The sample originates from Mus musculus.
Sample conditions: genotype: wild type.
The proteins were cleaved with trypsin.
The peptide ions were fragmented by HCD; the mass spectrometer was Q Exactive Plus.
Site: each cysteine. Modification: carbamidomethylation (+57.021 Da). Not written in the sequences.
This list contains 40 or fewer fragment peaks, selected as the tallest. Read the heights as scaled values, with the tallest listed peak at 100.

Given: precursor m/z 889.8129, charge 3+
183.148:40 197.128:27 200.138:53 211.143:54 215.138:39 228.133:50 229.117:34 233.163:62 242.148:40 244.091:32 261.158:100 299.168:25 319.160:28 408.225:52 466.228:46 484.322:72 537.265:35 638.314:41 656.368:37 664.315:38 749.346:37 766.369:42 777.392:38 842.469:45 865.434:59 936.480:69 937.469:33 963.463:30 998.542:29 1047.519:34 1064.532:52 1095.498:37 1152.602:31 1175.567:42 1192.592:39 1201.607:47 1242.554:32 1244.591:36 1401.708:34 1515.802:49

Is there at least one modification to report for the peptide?
No reportable modification.

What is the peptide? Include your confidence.
1) FLFLVGGFAEAPLLQQAVQTAFGDK [99%]

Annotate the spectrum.
y3 (319.16), y4 (466.23), y5 (537.27), y6 (638.31), y7 (766.37), y8 (865.43), y9 (936.48), y10 (1064.53), y11 (1192.59), y14 (1515.80), b2 (261.16), b3 (408.23), b11 (1152.60), y7-NH3 (749.35), y11-NH3 (1175.57), a2 (233.16), int(PL-CO) (183.15), int(VQ-CO) (200.14), int(PL) (211.14), int(VQ) (228.13), int(LQ) (242.15), int(QAV) (299.17)

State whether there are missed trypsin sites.
Missed cleavages: none.

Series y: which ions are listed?
y3, y4, y5, y6, y7, y8, y9, y10, y11 and y14.

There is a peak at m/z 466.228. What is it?
m/z 466.228: y4, the last 4 residues (FGDK), charge 1+.